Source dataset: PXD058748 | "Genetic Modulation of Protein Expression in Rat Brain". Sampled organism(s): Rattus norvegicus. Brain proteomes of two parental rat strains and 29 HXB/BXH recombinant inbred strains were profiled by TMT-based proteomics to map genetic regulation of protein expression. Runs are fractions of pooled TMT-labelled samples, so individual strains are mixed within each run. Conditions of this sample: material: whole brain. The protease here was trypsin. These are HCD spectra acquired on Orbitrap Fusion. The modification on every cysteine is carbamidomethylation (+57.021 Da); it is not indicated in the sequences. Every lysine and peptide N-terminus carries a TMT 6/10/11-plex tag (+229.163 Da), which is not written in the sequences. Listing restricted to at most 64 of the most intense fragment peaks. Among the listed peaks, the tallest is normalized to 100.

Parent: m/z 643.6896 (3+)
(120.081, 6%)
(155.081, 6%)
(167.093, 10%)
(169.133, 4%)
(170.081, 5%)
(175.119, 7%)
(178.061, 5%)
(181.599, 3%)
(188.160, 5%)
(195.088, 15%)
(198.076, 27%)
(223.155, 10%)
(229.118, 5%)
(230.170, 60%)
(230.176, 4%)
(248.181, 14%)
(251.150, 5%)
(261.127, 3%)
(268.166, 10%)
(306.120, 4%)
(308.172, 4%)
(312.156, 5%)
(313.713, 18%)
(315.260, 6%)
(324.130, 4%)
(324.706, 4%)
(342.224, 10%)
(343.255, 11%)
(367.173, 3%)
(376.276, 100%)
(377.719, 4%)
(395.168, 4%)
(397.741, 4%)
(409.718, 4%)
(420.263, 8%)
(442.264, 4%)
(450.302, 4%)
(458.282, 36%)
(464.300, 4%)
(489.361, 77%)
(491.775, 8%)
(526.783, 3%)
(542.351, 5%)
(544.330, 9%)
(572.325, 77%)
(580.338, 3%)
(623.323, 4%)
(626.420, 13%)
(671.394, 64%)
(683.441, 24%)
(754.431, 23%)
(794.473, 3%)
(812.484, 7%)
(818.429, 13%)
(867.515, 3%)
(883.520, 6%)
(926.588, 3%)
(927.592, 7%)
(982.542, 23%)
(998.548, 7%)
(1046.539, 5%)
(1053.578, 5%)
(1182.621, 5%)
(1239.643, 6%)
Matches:
1. LDNVM[+15.9949]LDAEGHIK [very strong]
Modifications: oxidation on M5; Calculated mass: 1928.0443 Da; Error: +1.4 ppm; Bonds covered: 12 of 12; Protein's organism: Rattus norvegicus; Observed mass: 1928.047 Da
Fragment assignments: 376.276 -> y1 | 489.361 -> y2 | 626.420 -> y3 | 313.713 -> y3^2 | 683.441 -> y4 | 342.224 -> y4^2 | 812.484 -> y5 | 883.520 -> y6 | 442.264 -> y6^2 | 998.548 -> y7 | 343.255 -> b1 | 458.282 -> b2 | 572.325 -> b3 | 671.394 -> b4 | 818.429 -> b5 | 1046.539 -> b7 | 794.473 -> y5-H2O | 397.741 -> y5-H2O^2 | 754.431 -> b5-CH4SO | 867.515 -> b6-CH4SO | 982.542 -> b7-CH4SO | 1053.578 -> b8-CH4SO | 1182.621 -> b9-CH4SO | 1239.643 -> b10-CH4SO | 315.260 -> a1 | 544.330 -> a3 | 167.093 -> int(GH-CO) | 195.088 -> int(GH) | 223.155 -> int(HI-CO) | 229.118 -> int(LD) | 251.150 -> int(HI) | 261.127 -> int(M[+15.9949]L) | 306.120 -> int(EGH-H2O) | 308.172 -> int(GHI) | 324.130 -> int(EGH) | 395.168 -> int(AEGH) | 230.170 -> whole tag